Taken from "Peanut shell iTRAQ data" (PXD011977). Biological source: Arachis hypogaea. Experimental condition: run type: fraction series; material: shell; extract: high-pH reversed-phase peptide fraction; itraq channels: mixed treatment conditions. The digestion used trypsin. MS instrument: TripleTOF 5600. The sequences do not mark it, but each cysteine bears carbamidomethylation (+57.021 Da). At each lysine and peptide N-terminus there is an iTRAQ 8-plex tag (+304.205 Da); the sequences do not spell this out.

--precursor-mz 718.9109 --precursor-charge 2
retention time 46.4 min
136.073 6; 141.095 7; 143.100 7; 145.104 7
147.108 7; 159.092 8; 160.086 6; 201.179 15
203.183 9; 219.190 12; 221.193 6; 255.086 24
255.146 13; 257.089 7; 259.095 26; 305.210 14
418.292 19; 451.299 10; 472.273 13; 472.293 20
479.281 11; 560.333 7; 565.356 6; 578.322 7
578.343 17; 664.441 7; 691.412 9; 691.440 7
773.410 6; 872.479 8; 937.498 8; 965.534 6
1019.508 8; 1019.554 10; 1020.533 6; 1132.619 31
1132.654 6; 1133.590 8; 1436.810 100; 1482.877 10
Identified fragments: 472.293 (y4); 872.479 (y7 +VWD); 418.292 (b1 +L); 565.356 (b2 +F); 664.441 (b3 +V); 965.534 (b5 +WD); 255.146 (y2-NH3); 159.092 (Imm-W)
Shortlist:
  LFVWDSLPR 0.99
Modifications: only the fixed ones; Mass error: -4.0 ppm; Matched intensity: 17%; Backbone bonds with an ion: 4 of 8; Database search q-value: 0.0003; Stretches of unproven order: W4-D5, S6-R9